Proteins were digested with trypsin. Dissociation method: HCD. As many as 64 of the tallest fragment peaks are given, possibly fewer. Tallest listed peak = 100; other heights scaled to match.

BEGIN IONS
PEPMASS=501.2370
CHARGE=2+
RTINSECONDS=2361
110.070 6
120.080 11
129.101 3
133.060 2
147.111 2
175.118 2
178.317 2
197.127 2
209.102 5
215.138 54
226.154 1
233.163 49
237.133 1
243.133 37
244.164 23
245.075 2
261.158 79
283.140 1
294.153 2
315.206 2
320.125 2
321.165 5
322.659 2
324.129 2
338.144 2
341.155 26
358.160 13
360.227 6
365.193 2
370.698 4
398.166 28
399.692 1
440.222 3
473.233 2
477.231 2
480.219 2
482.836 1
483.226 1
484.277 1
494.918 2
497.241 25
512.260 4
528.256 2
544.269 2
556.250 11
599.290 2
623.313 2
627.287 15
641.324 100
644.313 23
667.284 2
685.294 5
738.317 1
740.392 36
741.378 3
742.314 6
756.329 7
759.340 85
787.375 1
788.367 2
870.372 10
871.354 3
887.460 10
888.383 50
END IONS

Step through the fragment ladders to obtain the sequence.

With a charge of 2+, the precursor at m/z 501.2370 amounts to 1000.459 Da as a neutral molecule.

Reading the y ions from the C-terminus, with water plus a proton (19.018) as the start:
y1 133.060: +114.042 = N
y3 341.155: +208.095 = possibly A + H
y4 440.222: +99.067 = V
y5 497.241: +57.019 = G
y6 644.313: +147.072 = F
y7 759.340: +115.027 = D
y8 888.383: +129.043 = E
How far from the last y ion to MH+? 113.08 = L/I

Reading the b ions from the N-terminus, with a proton (1.007) as the start:
b2 243.133: +242.126 = possibly E + L/I, or K + N
b3 358.160: +115.027 = D

That gives LEDFGV[gap 208.095]N; these steps do not settle the rest. Read L as L or I.

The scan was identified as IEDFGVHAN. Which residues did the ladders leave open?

208.095 Da is HA, whose residues add up to 208.096.
Peptide mass: 1000.461 Da (calculated).

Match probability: 99%
Ions assigned: y1 +N 133.060, y3 +HA 341.155, y4 +V 440.222, y5 +G 497.241, y6 +F 644.313, y6++ 322.659, y7 +D 759.340, y8 +E 888.383, b2 +IE 243.133, b3 +D 358.160, b7++ 399.692, y3-NH3 324.129, y5-NH3 480.219, y6-NH3 627.287, y7-NH3 742.314, y8-H2O 870.372, y8-NH3 871.354, a2 215.138, int HA 209.102, int VH 237.133, int ED 245.075, int GVH 294.153, int DFG 320.125, int GVHA 365.193, immonium H 110.070, immonium F 120.080